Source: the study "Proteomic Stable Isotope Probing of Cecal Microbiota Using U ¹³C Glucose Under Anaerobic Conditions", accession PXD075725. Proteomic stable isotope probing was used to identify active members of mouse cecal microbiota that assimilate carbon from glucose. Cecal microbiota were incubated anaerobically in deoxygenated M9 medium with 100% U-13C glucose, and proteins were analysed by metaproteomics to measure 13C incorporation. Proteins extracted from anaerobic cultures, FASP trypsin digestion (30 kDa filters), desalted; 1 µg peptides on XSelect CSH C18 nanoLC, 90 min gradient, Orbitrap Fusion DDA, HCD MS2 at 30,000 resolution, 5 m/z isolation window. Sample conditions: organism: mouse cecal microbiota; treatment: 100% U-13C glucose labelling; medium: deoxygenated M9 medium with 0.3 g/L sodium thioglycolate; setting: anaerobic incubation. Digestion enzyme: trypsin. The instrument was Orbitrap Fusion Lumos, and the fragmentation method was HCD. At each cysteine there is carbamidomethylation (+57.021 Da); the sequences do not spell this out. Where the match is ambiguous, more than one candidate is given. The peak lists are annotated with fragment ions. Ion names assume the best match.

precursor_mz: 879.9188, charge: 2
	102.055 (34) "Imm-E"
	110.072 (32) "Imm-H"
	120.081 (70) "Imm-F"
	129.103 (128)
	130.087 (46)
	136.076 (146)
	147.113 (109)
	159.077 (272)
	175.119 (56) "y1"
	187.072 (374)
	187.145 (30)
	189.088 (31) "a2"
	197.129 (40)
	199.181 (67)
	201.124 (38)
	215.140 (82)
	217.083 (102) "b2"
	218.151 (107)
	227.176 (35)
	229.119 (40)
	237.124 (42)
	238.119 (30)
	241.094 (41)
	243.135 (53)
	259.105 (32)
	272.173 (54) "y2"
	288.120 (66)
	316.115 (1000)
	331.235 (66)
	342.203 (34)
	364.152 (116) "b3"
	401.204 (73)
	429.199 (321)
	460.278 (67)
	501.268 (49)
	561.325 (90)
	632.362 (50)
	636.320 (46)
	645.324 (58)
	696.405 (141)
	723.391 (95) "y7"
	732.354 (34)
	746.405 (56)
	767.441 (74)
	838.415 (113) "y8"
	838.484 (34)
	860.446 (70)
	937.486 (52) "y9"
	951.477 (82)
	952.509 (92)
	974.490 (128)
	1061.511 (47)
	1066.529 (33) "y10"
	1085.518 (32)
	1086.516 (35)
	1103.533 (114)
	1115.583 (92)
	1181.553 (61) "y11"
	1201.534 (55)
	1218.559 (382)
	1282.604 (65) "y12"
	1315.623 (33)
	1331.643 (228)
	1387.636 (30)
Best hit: SEFLTDEVN(deam)GGVHTPR (prob. 90%)
Modified residues: deamidation on N9 | Formula: C75H115N21O28 | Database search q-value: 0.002 | Precursor neutral mass: 1757.823 Da